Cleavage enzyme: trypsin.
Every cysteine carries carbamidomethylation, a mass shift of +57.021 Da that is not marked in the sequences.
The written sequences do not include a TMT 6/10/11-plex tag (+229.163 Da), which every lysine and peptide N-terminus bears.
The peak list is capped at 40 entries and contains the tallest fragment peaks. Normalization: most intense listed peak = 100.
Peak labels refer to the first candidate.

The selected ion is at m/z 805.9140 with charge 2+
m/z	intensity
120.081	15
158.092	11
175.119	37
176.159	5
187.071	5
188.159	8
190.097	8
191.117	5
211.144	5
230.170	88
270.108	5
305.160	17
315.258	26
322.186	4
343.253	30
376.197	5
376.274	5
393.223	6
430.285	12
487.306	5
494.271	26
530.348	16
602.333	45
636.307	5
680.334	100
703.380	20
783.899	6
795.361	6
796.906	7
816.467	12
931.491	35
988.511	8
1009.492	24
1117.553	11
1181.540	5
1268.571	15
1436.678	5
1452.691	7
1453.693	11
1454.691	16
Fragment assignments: y1 +R = 175.12, y2 +F = 322.19, y3 +A = 393.22, y4 +T = 494.27, y6 +GE = 680.33, y7 +D = 795.36, y9 +TL = 1009.49, y11 +GD = 1181.54, y12 +S = 1268.57, b1 +L = 343.25, b2 +S = 430.29, b3 +G = 487.31, b4 +D = 602.33, b5 +T = 703.38, b6 +L = 816.47, b7 +D = 931.49, b8 +G = 988.51, b9 +E = 1117.55, y1-NH3 = 158.09, y2-NH3 = 305.16, y3-NH3 = 376.20, a1 = 315.26, parent-H2O++ = 796.91, GE internal = 187.07, imm(F) = 120.08, whole tag = 230.17
Rank 1: LSGDTLDGETAFR
Assignment confidence: 0.99
Not ruled out: n/a
Elemental formula: C66[13C]4H112N17[15N]O25; Calculated monoisotopic mass: 1609.8151 Da; Intensity explained: 84%; Bonds covered: 12 of 12; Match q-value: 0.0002